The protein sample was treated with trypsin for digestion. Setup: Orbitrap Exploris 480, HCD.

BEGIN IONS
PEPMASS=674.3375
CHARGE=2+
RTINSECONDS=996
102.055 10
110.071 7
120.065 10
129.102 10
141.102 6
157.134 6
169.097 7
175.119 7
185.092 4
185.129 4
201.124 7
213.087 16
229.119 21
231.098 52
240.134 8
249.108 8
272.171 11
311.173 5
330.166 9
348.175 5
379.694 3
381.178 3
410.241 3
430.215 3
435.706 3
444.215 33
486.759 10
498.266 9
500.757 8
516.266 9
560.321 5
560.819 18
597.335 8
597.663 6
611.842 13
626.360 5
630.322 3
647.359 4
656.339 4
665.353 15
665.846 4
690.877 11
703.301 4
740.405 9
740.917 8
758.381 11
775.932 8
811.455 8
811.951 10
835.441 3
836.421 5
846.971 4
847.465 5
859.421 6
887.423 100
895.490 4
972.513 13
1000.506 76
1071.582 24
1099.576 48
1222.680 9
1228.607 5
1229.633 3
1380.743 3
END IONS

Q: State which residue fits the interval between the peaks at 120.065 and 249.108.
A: The spacing of 129.043 matches glutamate (E), whose residue mass is 129.043.

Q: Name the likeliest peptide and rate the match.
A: AIDRSSQEIVET (prob. 90%)

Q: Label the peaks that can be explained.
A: [(102.055, "y1-H2O"), (120.065, "y1"), (157.134, "a2"), (185.129, "b2"), (201.124, "int(ID-CO)"), (229.119, "int(ID)"), (231.098, "y2-H2O"), (249.108, "y2"), (330.166, "y3-H2O"), (348.175, "y3"), (379.694, "b7^2+"), (435.706, "b8-NH3^2+"), (444.215, "b8^2+"), (500.757, "b9^2+"), (630.322, "b6"), (758.381, "b7"), (887.423, "b8"), (972.513, "a9"), (1000.506, "b9"), (1071.582, "a10"), (1099.576, "b10")]

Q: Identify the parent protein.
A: Small ribosomal subunit protein uS10 (rpsJ, B2UMU1), residues 17 to 28.

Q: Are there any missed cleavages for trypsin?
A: The sequence shows 1: after R4.

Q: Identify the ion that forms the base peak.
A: The peak at m/z 887.423 belongs to b8, i.e. the first 8 residues (AIDRSSQE), charge 1+.